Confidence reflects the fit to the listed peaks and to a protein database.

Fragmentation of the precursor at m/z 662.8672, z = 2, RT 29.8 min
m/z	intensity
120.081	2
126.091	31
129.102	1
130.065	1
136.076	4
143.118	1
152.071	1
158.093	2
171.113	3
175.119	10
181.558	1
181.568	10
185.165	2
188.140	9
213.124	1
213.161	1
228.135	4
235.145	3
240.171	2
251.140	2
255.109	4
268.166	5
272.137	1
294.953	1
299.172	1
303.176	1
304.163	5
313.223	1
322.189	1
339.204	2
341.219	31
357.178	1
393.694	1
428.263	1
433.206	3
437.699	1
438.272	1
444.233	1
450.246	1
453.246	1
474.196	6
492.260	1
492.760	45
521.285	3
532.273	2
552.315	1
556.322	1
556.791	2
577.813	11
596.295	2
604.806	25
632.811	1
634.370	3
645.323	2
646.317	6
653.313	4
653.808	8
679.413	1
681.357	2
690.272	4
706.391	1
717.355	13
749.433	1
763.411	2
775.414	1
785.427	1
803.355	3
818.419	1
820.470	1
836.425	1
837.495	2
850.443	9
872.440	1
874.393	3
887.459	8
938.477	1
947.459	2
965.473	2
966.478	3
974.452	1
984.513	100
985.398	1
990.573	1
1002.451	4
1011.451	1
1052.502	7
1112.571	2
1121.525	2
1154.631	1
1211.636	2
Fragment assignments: 175.12 y1; 304.16 y2; 433.21 y3; 532.27 y4; 646.32 y5; 717.36 y6; 887.46 y7; 444.23 y7++; 984.51 y8; 492.76 y8++; 577.81 y9++; 1211.64 y10; 171.11 b2; 341.22 b3; 438.27 b4; 679.41 b6; 158.09 y1-NH3; 143.12 a2; 313.22 a3; 228.14 int. GK[Acetyl]; 240.17 int. K[Acetyl]P-CO; 268.17 int. K[Acetyl]P; 339.20 int. PK[Acetyl]A; 453.25 int. PK[Acetyl]AN; 552.32 int. PK[Acetyl]ANV; 681.36 int. PK[Acetyl]ANVE; 126.09 Imm-K(ac)-NH3
Best candidate: LGK[Acetyl]PK[Acetyl]ANVEER
Estimated probability: 0.90
PTMs: acetylation on K3 and acetylation on K5; Chemical formula: C57H97N17O19; Calculated monoisotopic mass: 1323.7147 Da; Bond coverage: 10 of 10; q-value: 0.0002; Species: Saccharomyces cerevisiae; Stretches of unproven order: none

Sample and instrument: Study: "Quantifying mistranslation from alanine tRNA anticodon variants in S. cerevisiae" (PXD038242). Material from Saccharomyces cerevisiae was analysed. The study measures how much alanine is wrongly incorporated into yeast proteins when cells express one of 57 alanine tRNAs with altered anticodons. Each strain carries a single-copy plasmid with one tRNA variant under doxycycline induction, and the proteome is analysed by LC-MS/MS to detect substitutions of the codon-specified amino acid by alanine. Sample conditions: material: cells; medium: medium lacking leucine and uracil. The digestion used trypsin. MS2 spectra: HCD, acquired on Orbitrap Eclipse.